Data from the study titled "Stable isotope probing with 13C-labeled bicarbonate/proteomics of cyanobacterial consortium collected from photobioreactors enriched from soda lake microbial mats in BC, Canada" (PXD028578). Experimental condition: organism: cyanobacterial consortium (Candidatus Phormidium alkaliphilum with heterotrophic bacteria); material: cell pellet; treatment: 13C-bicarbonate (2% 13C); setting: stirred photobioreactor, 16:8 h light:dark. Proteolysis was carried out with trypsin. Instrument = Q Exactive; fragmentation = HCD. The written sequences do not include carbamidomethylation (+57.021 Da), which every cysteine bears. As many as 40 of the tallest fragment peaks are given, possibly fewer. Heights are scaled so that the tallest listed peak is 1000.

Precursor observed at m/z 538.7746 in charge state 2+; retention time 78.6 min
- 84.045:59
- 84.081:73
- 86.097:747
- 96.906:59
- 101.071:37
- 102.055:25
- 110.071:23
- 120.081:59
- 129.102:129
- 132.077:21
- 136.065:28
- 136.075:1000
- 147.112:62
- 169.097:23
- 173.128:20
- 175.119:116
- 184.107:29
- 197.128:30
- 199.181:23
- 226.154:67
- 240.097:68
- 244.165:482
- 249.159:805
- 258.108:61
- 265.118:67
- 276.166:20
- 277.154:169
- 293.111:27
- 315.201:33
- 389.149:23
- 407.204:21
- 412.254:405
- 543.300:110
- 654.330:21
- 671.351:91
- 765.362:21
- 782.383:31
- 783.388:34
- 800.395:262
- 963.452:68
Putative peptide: LYEQMPAPK (almost certain)
Modified residues: none | Calculated mass: 1075.5372 Da | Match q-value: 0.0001 | Neutral mass: 1075.535 Da | Residues the ladder does not order: none
Assignments: y1 at 147.112; y2 at 244.165; y3 at 315.201; y4 at 412.254; y5 at 543.300; y6 at 671.351; y7 at 800.395; y8 at 963.452; b2 at 277.154; y1-H2O at 129.102; y2-H2O at 226.154; y6-NH3 at 654.330; y7-H2O at 782.383; a2 at 249.159; int PA at 169.097; int EQ-H2O at 240.097; int EQ at 258.108; int YE-CO at 265.118; int YE at 293.111; int EQM at 389.149; imm. E-H2O at 84.045; imm. K-NH3 at 84.081; imm. L/I at 86.097; imm. Q at 101.071; imm. E at 102.055; imm. Y at 136.075